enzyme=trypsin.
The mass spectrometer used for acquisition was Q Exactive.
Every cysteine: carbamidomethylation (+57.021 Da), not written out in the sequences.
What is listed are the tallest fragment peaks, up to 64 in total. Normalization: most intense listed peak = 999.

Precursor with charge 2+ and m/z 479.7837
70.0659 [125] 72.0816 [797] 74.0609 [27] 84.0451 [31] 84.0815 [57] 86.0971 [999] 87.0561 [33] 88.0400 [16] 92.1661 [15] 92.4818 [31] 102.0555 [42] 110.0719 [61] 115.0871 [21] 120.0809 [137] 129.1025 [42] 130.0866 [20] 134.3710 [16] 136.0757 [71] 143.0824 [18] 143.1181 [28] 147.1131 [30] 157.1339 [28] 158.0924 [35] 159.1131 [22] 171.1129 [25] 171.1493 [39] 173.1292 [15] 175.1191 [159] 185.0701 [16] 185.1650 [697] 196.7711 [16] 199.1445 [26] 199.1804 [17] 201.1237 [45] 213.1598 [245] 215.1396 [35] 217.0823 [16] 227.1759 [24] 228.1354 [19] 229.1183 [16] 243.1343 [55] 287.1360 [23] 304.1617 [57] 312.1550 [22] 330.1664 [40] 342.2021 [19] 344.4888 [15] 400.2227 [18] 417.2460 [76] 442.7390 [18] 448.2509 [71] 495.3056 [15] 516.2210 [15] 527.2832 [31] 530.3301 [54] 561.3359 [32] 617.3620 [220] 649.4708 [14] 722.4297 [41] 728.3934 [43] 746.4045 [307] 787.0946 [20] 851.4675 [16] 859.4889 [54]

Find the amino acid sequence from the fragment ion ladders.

The precursor has m/z 479.7837 and charge 2+, which gives a neutral mass of 957.553 Da.

y ladder, starting at 19.018 for water plus a proton, read from the C-terminus:
y1 175.1191: +156.1013 = R
y2 304.1617: +129.0426 = E
y3 417.2460: +113.0843 = L/I
y4 530.3301: +113.0841 = L/I
y5 617.3620: +87.0319 = S
y6 746.4045: +129.0425 = E
y7 859.4889: +113.0844 = L/I
What is left from the last y ion to MH+: 99.07 = V

Beginning at a proton (1.007), read the b ions from the N-terminus:
b2 213.1598: +212.1525 = a gap, perhaps L/I + V
b3 342.2021: +129.0423 = E

Matched to VLESLIER, 957.549 Da calc. The steps do not tell L from I, so the letters chosen there are not shown by the ladders.

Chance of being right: 99%
Labelled peaks:
- 175.1191: y_1
- 304.1617: y_2
- 417.2460: y_3
- 530.3301: y_4
- 617.3620: y_5
- 746.4045: y_6
- 859.4889: y_7
- 213.1598: b_2
- 342.2021: b_3
- 158.0924: y_1-NH3
- 287.1360: y_2-NH3
- 400.2227: y_3-NH3
- 728.3934: y_6-H2O
- 185.1650: a_2
- 173.1292: internal SL-CO
- 199.1804: internal LI-CO
- 201.1237: internal SL
- 215.1396: internal LE-CO
- 217.0823: internal ES
- 227.1759: internal LI
- 243.1343: internal LE
- 312.1550: internal LES-H2O
- 330.1664: internal LES
- 72.0816: imm(V)
- 84.0451: imm(E-H2O)
- 86.0971: imm(L/I)
- 102.0555: imm(E)